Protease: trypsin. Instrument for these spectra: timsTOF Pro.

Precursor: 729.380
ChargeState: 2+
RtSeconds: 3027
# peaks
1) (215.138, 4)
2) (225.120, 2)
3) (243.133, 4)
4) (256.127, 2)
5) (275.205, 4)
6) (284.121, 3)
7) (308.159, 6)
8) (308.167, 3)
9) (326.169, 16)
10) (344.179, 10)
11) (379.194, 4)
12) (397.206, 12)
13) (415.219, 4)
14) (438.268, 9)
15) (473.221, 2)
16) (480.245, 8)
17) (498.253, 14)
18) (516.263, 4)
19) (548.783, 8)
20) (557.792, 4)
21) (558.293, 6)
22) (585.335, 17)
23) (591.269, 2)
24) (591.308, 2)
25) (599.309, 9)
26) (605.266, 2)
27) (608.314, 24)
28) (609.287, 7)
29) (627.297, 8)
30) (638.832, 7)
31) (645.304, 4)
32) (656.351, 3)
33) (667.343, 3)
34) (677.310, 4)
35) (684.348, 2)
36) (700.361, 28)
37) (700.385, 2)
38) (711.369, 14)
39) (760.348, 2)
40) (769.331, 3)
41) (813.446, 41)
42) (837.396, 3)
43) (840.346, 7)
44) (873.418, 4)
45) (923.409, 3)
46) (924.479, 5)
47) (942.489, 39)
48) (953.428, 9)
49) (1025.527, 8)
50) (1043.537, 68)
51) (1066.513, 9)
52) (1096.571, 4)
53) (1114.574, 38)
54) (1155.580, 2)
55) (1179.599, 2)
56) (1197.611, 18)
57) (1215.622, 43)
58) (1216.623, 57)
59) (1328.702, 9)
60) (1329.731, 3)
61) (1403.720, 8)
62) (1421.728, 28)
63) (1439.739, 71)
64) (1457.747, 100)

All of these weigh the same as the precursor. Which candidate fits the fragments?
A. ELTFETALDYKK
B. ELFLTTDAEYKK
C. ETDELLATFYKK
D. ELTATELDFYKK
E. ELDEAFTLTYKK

ELTATELDFYKK, option D.

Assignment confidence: near certain
Peak identities: 215.138 (a2), 225.120 (b2-H2O), 243.133 (b2), 275.205 (y2), 326.169 (b3-H2O), 344.179 (b3), 397.206 (b4-H2O), 415.219 (b4), 438.268 (y3), 498.253 (b5-H2O), 516.263 (b5), 548.783 (y9-H2O²⁺), 557.792 (y9²⁺), 558.293 (y9²⁺+i), 585.335 (y4), 599.309 (y10-H2O²⁺), 608.314 (y10²⁺), 627.297 (b6-H2O), 645.304 (b6), 656.351 (y11-NH3²⁺), 700.361 (y5), 813.446 (y6), 873.418 (b8), 924.479 (y7-H2O), 942.489 (y7), 1025.527 (y8-H2O), 1043.537 (y8), 1096.571 (y9-H2O), 1114.574 (y9), 1197.611 (y10-H2O), 1215.622 (y10), 1216.623 (y10+i), 1328.702 (y11), 1457.747 (p)